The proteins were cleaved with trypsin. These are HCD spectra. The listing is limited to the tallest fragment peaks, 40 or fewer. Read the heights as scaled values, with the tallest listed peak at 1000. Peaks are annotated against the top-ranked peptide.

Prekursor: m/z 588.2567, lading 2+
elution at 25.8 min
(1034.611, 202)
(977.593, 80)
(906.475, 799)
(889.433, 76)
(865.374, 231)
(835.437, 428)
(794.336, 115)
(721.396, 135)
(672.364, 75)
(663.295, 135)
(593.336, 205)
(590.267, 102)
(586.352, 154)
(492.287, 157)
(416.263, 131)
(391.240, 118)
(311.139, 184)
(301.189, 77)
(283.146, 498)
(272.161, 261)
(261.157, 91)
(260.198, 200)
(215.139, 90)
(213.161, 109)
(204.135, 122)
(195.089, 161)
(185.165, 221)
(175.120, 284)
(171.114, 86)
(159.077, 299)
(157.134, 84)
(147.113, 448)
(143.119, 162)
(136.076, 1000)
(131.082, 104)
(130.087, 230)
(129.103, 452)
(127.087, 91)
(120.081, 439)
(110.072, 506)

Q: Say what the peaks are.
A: 120.081: Imm-F | 129.103: y1-H2O | 130.087: y1-NH3 | 136.076: Imm-Y | 147.113: y1 | 204.135: y2 | 283.146: a2 | 311.139: b2 | 663.295: y6 | 794.336: y7 | 865.374: y8

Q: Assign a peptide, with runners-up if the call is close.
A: YFAMTDENGK
Est. probability: 0.99
Not ruled out: -

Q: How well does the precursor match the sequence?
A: The error is +2.0 ppm relative to the theoretical m/z of 588.2555.

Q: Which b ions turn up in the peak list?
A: b2.